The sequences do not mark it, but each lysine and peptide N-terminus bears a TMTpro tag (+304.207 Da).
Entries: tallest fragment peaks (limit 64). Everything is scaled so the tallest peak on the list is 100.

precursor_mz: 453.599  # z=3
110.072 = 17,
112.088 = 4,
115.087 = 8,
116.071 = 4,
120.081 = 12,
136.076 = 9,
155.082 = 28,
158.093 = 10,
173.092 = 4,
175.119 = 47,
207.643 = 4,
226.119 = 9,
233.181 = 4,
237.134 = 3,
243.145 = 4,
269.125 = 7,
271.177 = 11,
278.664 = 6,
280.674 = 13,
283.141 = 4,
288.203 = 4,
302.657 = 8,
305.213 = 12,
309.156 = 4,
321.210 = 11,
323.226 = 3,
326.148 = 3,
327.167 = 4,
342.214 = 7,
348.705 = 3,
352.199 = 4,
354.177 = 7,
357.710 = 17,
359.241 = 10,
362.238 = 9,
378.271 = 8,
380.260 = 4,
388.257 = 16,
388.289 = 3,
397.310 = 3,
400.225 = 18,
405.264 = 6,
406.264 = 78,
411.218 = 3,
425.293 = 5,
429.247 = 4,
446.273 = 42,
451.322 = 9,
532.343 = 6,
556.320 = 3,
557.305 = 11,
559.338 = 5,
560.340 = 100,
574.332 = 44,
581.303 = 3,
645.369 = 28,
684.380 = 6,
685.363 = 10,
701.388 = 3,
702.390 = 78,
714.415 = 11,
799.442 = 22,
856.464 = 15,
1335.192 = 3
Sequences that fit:
1. TPGPGAQSALR [very strong, 99%]
Mods: only the fixed ones | Chemical formula: C52[13C]7H100N16[15N]2O18 | Monoisotopic mass: 1357.7639 Da | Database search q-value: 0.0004 | Source protein: Small ribosomal subunit protein uS11 (Rps14, P62264) | Residues: 107-117 | Precursor neutral mass: 1357.775 Da | Stretches of unproven order: none
Interpreted peaks:
110.072 = 17 (n/a),
112.088 = 4 (immonium R-NH3),
115.087 = 8 (n/a),
116.071 = 4 (n/a),
120.081 = 12 (n/a),
136.076 = 9 (n/a),
155.082 = 28 (int PG),
158.093 = 10 (y1-NH3),
173.092 = 4 (n/a),
175.119 = 47 (y1),
207.643 = 4 (n/a),
226.119 = 9 (int PGA),
233.181 = 4 (n/a),
237.134 = 3 (n/a),
243.145 = 4 (n/a),
269.125 = 7 (n/a),
271.177 = 11 (y2-NH3),
278.664 = 6 (y5-H2O++),
280.674 = 13 (n/a),
283.141 = 4 (int GPGA),
288.203 = 4 (y2),
302.657 = 8 (n/a),
305.213 = 12 (intact tag),
309.156 = 4 (int PGPG),
321.210 = 11 (n/a),
323.226 = 3 (n/a),
326.148 = 3 (n/a),
327.167 = 4 (n/a),
342.214 = 7 (y3-NH3),
348.705 = 3 (n/a),
352.199 = 4 (n/a),
354.177 = 7 (int PGAQ),
357.710 = 17 (n/a),
359.241 = 10 (y3),
362.238 = 9 (n/a),
378.271 = 8 (a1),
380.260 = 4 (n/a),
388.257 = 16 (n/a),
388.289 = 3 (n/a),
397.310 = 3 (n/a),
400.225 = 18 (y8++),
405.264 = 6 (n/a),
406.264 = 78 (b1),
411.218 = 3 (n/a),
425.293 = 5 (n/a),
429.247 = 4 (y4-NH3),
446.273 = 42 (y4),
451.322 = 9 (n/a),
532.343 = 6 (a3),
556.320 = 3 (y5-H2O),
557.305 = 11 (y5-NH3),
559.338 = 5 (n/a),
560.340 = 100 (b3),
574.332 = 44 (y5),
581.303 = 3 (n/a),
645.369 = 28 (y6),
684.380 = 6 (y7-H2O),
685.363 = 10 (y7-NH3),
701.388 = 3 (n/a),
702.390 = 78 (y7),
714.415 = 11 (b5),
799.442 = 22 (y8),
856.464 = 15 (y9),
1335.192 = 3 (n/a)

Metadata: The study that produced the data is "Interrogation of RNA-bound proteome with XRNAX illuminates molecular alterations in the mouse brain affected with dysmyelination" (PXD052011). This sample is of Mus musculus origin. Sample details: material: whole brain. The enzyme used for digestion was trypsin. Acquisition details: instrument Q Exactive HF-X, fragmentation HCD.